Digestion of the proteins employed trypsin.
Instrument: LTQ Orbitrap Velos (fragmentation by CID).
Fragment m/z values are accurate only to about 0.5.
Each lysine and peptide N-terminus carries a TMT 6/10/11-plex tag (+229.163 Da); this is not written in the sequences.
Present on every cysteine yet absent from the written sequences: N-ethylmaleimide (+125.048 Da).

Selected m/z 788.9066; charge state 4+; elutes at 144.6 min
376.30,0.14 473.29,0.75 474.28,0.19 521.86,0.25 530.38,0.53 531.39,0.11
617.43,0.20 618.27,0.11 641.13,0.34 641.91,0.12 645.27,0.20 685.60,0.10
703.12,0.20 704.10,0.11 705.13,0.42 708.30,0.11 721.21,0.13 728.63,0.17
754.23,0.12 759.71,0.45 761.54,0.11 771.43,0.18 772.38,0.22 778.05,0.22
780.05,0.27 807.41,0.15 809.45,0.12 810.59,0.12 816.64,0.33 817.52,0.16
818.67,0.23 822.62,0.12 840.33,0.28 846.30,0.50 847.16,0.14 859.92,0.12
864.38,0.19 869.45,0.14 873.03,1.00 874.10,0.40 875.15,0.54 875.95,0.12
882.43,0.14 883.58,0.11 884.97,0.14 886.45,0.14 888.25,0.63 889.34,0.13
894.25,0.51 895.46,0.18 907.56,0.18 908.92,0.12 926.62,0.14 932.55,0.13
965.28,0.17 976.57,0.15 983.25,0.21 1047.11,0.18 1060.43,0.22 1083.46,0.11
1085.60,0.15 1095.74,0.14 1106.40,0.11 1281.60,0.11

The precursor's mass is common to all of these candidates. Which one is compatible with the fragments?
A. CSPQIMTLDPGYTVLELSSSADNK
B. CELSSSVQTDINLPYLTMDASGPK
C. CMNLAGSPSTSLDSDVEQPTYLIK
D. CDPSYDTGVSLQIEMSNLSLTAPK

B
Number of matched b and y ions: 3 for A, 13 for B, 6 for C and 3 for D.

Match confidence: secure, 99%
Labelled peaks: y1 at 376.30; y2 at 473.29; y3 at 530.38; y4 at 617.43; y11++ at 705.13; y12++ at 761.54; y13++ at 818.67; y14++ at 875.15; y15++ at 932.55; y16++ at 983.25; y17++ at 1047.11; b7 at 1060.43; b12++ at 816.64; b13++ at 873.03; y2 isotope at 474.28; y3 isotope at 531.39